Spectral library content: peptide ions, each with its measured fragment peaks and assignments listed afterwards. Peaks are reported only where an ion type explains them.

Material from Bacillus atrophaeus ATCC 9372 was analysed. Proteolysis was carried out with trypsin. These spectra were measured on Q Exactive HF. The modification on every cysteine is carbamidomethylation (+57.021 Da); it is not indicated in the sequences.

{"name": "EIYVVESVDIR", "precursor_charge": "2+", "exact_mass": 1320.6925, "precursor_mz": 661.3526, "data": [[102.055, 58, "a1"], [136.076, 824, "imm Y"], [175.118, 205, "y1"], [187.107, 37, "int. SV"], [201.123, 62, "int. VE-28"], [215.139, 747, "a2"], [225.123, 61, "b2-18"], [229.118, 62, "int. VE"], [235.143, 294, "int. YV-28"], [243.133, 421, "b2"], [263.138, 137, "int. YV"], [288.202, 751, "y2"], [388.185, 242, "b3-18"], [403.229, 69, "y3"], [406.197, 241, "b3"], [487.252, 110, "b4-18"], [491.250, 37, "int. YVVE"], [505.261, 87, "b4"], [700.360, 101, "y6-18"], [718.372, 612, "y6"], [817.441, 1000, "y7"], [916.510, 428, "y8"], [1079.575, 443, "y9"]]}
Posterior probability: 99%